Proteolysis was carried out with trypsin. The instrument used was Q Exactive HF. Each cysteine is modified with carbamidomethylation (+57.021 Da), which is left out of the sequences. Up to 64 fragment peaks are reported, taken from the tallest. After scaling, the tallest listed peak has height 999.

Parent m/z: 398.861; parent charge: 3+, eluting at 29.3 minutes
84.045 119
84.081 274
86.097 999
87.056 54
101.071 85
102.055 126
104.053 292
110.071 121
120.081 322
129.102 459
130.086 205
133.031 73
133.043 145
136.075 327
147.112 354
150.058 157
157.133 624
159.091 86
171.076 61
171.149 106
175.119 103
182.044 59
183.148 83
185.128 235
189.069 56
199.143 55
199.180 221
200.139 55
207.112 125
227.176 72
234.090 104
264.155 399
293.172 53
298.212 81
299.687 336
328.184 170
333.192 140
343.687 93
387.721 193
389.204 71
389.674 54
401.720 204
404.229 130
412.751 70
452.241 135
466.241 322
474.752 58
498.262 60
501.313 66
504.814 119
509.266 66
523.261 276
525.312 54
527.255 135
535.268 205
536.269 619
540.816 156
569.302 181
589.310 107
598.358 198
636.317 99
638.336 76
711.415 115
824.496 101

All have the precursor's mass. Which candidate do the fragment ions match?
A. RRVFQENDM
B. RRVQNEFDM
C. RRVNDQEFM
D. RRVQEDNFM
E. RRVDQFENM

Answer: E
b and y ions matched: 2 for A, 2 for B, 2 for C, 2 for D and 6 for E.

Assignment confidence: 0.99
Fragment matches: 150.058 = y1, 264.155 = b4(2+), 328.184 = b5(2+), 401.720 = b6(2+), 466.241 = b7(2+), 523.261 = b8(2+), 638.336 = b5-NH3, 84.045 = immonium E-H2O, 87.056 = immonium N, 101.071 = immonium Q, 102.055 = immonium E, 104.053 = immonium M, 120.081 = immonium F